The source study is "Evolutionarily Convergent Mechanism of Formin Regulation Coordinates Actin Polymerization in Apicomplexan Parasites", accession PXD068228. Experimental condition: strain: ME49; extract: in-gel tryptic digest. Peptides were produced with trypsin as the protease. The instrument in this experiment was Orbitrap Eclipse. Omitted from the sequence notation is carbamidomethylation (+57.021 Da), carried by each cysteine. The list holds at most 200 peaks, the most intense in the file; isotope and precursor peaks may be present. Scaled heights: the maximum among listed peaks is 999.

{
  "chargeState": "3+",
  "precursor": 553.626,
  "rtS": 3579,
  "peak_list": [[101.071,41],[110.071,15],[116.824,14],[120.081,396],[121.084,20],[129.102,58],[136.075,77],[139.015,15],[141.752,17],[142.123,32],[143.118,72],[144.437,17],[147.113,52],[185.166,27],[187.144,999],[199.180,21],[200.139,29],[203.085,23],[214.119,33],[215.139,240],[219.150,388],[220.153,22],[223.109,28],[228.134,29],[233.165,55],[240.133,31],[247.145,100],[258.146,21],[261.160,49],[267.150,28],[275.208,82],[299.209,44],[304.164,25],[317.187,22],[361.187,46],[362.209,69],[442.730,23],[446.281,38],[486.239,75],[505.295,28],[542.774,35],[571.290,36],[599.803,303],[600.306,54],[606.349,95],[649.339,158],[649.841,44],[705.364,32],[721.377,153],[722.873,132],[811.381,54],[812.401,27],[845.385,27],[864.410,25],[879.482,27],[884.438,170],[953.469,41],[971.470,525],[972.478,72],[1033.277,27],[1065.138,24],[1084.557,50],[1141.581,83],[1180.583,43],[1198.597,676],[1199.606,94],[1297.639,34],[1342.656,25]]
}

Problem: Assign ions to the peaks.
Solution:
147.113,y1
275.208,y2
505.295,y4
606.349,y5
721.377,y6
361.187,y6++
884.438,y7
442.730,y7++
971.470,y8
486.239,y8++
1084.557,y9
542.774,y9++
1141.581,y10
571.290,y10++
1198.597,y11
599.803,y11++
649.339,y12++
722.873,y13++
215.139,b2
362.209,b3
129.102,y1-H2O
953.469,y8-H2O
1180.583,y11-H2O
187.144,a2
214.119,VGG internal
219.150,FV-CO internal
228.134,GGI internal
233.165,LF-CO internal
240.133,EK-H2O internal
247.145,FV internal
258.146,EK internal
261.160,LF internal
304.164,FVG internal
120.081,imm F
136.075,imm Y
121.084,imm F iso1
220.153,FV-CO internal iso1
600.306,y11++ iso1
649.841,y12++ iso1
972.478,y8 iso1
1199.606,y11 iso1

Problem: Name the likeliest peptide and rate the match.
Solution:
1) TLFVGGISYDTTEKK: 99%

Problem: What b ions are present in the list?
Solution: b2 and b3.